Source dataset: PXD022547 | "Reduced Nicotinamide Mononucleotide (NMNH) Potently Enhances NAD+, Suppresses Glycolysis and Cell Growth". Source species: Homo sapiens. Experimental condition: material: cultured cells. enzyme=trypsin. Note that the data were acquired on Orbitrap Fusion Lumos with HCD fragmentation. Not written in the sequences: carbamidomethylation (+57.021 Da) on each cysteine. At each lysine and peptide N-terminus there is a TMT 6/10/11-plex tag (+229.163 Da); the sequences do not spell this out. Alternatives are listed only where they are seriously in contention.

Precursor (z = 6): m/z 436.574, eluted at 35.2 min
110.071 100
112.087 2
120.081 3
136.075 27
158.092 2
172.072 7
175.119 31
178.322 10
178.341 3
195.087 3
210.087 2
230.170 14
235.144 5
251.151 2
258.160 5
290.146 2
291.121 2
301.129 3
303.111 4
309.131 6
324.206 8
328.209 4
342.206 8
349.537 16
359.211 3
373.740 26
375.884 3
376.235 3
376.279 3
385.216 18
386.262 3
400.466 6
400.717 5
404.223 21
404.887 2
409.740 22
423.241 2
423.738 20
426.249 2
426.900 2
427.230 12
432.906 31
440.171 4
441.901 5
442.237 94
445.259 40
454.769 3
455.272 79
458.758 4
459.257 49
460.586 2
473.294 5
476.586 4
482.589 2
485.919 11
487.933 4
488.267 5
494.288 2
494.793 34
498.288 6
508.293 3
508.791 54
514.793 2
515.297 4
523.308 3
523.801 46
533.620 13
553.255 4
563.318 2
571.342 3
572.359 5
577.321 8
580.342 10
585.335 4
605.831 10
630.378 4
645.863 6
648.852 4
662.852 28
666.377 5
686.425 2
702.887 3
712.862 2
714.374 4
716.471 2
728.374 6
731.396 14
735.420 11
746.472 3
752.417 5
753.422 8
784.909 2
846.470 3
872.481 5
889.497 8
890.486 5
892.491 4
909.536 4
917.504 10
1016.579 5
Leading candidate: ERPAYAVHGNMLHYVKDR (secure)
Monoisotopic mass: 2613.4004 Da
Share of listed intensity explained: 74%
Bond coverage: 16 of 17
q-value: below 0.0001
From protein: Coatomer subunit alpha (COPA, P53621)
Location: 322-339
Precursor neutral mass: 2613.400 Da
Residues whose order the peaks leave open: P3-A4
Fragment matches: immonium H at 110.071, immonium R-NH3 at 112.087, immonium Y at 136.075, y1-NH3+ at 158.092, GN internal at 172.072, y1+ at 175.119, HG internal at 195.087, intact tag at 230.170, LH internal at 251.151, b2++ at 258.160, y2+ at 290.146, HY internal at 301.129, GNM internal at 303.111, HGN internal at 309.131, y3++ at 324.206, b4++ at 342.206, y6+++ at 349.537, b1+ at 359.211, y4++ at 373.740, b8+++ at 385.216, b9+++ at 404.223, b5++ at 423.738, HGNM internal at 440.171, b10+++ at 442.237, y5++ at 455.272, b6++ at 459.257, KD internal at 473.294, b11+++ at 485.919, y10+++ at 487.933, y10+++ isotope at 488.267, b2-NH3+ at 498.288, b7++ at 508.791, y6-H2O++ at 514.793, y6++ at 523.801, y11+++ at 533.620, y7-H2O++ at 571.342, VKD internal at 572.359, b8++ at 577.321, y7++ at 580.342, b9++ at 605.831, y3-NH3+ at 630.378, y8++ at 645.863, b10++ at 662.852, b4-NH3+ at 666.377, y9++ at 702.887, b11++ at 728.374, y10++ at 731.396, YVKD internal at 735.420, y4+ at 746.472, b12++ at 784.909, b5+ at 846.470, y5+ at 909.536, b6+ at 917.504, b7+ at 1016.579